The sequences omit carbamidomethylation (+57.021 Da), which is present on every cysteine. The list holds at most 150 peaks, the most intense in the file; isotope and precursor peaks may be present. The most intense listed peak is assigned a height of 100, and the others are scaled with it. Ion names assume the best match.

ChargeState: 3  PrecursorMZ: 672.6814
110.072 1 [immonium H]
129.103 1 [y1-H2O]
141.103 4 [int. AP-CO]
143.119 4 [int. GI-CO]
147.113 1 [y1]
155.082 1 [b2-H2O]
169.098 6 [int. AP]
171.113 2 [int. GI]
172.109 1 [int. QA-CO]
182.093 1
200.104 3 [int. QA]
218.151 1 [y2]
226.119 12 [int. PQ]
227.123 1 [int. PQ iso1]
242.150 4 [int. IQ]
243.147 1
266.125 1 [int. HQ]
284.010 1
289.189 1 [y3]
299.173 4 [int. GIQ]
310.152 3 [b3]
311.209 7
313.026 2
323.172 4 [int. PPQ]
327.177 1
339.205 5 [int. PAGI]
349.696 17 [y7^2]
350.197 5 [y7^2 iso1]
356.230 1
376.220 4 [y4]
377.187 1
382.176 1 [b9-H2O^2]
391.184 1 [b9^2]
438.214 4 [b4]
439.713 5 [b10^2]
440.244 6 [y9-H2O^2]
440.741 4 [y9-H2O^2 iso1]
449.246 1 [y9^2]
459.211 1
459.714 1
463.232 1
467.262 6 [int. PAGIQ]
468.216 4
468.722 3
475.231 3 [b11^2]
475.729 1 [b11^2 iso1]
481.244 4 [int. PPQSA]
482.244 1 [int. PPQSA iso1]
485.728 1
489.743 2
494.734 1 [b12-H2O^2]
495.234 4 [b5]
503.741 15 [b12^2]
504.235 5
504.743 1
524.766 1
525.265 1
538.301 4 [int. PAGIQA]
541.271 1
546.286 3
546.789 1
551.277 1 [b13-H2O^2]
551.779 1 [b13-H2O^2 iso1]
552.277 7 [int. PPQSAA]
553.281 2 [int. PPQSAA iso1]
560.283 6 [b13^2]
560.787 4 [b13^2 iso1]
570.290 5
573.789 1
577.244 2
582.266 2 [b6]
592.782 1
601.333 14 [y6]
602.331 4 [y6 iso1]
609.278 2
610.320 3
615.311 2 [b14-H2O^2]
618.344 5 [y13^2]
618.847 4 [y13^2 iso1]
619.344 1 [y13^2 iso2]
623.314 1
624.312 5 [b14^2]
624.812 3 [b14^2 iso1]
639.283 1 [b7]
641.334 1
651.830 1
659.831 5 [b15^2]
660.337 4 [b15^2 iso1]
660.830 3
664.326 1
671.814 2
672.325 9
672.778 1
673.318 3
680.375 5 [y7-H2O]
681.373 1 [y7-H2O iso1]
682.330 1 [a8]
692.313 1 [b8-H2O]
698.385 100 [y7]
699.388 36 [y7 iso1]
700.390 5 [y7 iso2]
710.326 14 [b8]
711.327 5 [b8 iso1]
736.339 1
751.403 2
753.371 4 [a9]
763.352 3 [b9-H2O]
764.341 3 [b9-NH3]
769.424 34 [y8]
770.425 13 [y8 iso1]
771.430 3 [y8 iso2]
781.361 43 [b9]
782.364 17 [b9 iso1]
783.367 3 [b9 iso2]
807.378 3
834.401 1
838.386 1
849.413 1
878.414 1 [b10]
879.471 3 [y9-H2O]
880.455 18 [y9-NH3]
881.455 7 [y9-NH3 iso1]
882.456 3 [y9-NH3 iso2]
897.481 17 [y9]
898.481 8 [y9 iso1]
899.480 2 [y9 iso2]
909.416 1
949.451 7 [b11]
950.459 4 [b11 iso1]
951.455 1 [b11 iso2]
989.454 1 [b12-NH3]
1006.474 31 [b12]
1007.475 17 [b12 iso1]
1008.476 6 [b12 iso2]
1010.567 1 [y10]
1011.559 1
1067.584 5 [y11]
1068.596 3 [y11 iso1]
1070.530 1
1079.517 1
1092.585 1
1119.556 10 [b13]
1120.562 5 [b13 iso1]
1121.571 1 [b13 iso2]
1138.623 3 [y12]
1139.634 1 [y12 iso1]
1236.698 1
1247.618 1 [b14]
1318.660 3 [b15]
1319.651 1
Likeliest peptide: ATHQGSGAAPAGIQAPPQSAAK (prob. 0.99)
Modifications: none; Theoretical neutral mass: 2015.0185 Da; Mass error: +1.9 ppm; Explained intensity: 88%; Source protein: Apoptosis-associated speck-like protein containing a CARD (PYCARD, Q9ULZ3); Location: 88-109; Precursor neutral mass: 2015.022 Da; Residues whose order the peaks leave open: A1-H3, P17-Q18

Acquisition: The analysed material came from Homo sapiens. Fragmentation mode: HCD.